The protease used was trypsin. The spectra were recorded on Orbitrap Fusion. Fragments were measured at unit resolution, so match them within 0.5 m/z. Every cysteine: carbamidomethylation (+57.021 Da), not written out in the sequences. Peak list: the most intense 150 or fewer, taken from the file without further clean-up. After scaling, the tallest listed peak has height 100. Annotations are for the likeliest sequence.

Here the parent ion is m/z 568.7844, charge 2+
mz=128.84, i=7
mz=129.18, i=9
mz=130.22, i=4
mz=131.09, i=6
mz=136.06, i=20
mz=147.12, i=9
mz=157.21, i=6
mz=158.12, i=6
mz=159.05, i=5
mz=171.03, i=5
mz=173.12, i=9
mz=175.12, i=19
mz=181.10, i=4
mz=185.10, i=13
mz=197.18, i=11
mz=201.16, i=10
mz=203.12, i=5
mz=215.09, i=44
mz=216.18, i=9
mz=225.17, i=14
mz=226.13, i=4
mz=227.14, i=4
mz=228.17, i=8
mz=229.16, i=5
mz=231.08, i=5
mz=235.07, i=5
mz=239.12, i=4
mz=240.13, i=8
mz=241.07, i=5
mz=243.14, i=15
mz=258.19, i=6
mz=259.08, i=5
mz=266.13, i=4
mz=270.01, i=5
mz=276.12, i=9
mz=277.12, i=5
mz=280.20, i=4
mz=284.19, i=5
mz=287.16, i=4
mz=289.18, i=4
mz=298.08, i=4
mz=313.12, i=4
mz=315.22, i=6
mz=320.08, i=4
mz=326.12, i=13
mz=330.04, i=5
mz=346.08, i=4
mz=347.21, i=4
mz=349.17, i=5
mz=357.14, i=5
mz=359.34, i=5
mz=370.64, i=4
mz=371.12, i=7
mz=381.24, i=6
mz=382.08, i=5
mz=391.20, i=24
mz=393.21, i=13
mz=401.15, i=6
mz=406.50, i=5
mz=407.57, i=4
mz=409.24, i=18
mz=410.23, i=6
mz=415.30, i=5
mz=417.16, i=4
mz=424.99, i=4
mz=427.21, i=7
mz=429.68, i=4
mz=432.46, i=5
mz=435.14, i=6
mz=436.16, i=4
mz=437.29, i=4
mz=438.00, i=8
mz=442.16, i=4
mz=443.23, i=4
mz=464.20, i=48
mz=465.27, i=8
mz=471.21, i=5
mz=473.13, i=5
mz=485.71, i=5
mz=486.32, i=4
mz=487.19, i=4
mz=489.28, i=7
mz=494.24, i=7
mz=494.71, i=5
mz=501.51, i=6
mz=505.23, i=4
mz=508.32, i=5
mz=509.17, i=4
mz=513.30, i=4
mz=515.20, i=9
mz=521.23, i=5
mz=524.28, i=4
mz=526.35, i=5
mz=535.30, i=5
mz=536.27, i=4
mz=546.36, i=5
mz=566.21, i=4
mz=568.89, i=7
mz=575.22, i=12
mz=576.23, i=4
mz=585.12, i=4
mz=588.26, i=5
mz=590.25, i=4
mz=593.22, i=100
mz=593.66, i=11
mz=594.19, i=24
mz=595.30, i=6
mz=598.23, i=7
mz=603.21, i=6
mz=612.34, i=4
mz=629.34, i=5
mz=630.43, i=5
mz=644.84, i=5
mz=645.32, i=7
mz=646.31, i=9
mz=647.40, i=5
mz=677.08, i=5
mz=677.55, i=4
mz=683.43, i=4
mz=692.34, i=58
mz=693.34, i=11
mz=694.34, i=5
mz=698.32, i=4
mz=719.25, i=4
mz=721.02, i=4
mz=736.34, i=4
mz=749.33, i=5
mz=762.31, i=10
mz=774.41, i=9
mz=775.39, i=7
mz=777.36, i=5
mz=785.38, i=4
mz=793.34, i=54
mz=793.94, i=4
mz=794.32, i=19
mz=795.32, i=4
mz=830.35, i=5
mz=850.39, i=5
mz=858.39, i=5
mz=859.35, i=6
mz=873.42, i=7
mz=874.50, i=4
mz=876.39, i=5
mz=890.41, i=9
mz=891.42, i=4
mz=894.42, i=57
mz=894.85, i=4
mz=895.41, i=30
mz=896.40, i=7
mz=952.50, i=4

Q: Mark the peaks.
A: 175.12 (y1), 393.21 (y3), 464.20 (y4), 593.22 (y5), 692.34 (y6), 793.34 (y7), 894.42 (y8), 243.14 (b2), 575.22 (y5-H2O), 876.39 (y8-H2O), 225.17 (b2-H2O), 326.12 (b3-H2O), 427.21 (b4-H2O), 215.09 (a2), 465.27 (y4 isotope), 693.34 (y6 isotope)

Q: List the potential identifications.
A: ELTTVEASMR, probability 99%

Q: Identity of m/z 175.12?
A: It is y1 at m/z 175.12: the last residue (R), charge 1+.